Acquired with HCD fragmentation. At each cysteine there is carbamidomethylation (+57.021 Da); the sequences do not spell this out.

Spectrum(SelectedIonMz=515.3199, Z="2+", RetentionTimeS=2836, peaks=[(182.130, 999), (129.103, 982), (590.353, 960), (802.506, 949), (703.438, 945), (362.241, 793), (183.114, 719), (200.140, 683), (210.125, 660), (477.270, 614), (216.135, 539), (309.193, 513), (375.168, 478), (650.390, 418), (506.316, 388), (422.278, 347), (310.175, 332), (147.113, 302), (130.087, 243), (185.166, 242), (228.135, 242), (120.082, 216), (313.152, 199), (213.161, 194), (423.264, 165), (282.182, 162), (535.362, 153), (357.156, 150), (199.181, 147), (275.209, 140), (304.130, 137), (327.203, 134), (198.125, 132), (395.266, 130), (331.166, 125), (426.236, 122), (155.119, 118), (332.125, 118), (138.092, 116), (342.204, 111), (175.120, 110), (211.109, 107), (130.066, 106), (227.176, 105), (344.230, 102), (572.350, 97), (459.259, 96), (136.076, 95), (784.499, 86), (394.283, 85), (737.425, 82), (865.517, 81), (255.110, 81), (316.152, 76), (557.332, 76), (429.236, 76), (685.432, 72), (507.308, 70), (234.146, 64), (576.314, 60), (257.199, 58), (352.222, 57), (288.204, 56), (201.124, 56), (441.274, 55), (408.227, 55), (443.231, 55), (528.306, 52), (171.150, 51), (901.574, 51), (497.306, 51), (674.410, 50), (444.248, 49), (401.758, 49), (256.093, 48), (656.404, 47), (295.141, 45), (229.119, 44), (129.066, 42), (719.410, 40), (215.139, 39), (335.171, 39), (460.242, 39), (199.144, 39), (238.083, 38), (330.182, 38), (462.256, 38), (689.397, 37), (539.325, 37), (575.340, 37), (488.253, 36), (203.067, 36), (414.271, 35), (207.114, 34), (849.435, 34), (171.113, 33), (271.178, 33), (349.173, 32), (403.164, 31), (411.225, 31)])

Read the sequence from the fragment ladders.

Precursor m/z 515.3199, charge 2+, neutral mass 1028.625 Da.

y series from the C-terminal end, starting value H2O + H+ (19.018):
y1 147.113: +128.095 = K
y2 275.209: +128.096 = K
y3 362.241: +87.032 = S
y4 477.270: +115.029 = D
y5 590.353: +113.083 = L/I
y6 703.438: +113.085 = L/I
y7 802.506: +99.068 = V
y8 901.574: +99.068 = V
Between the last y ion and the whole peptide (MH+): 128.06 = Q

The b ions, taken from the N-terminus, build up from a proton (1.007):
b2 228.135: +227.128 = a gap consistent with A + R, or L/I + N, or Q + V
b3 327.203: +99.068 = V

The assignment is QVVLLDSKK, and calculation gives its mass as 1028.623 Da. Caveat: nothing in these steps tells L from I.

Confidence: 99%
Matched peaks:
147.113,y1
275.209,y2
362.241,y3
477.270,y4
590.353,y5
703.438,y6
352.222,y6 2+
802.506,y7
401.758,y7 2+
901.574,y8
228.135,b2
327.203,b3
129.103,y1-H2O
130.087,y1-NH3
257.199,y2-H2O
344.230,y3-H2O
459.259,y4-H2O
460.242,y4-NH3
685.432,y6-H2O
784.499,y7-H2O
210.125,b2-H2O
211.109,b2-NH3
309.193,b3-H2O
310.175,b3-NH3
422.278,b4-H2O
423.264,b4-NH3
535.362,b5-H2O
650.390,b6-H2O
737.425,b7-H2O
865.517,b8-H2O
200.140,a2
506.316,precursor-H2O 2+
171.150,internal VV-CO
185.166,internal VL-CO
198.125,internal SK-H2O
199.144,internal VV
199.181,internal LL-CO
201.124,internal LD-CO
203.067,internal DS
213.161,internal VL
216.135,internal SK
227.176,internal LL
229.119,internal LD
316.152,internal LDS
342.204,internal LLD
429.236,internal LLDS
441.274,internal VLLD
444.248,internal LDSK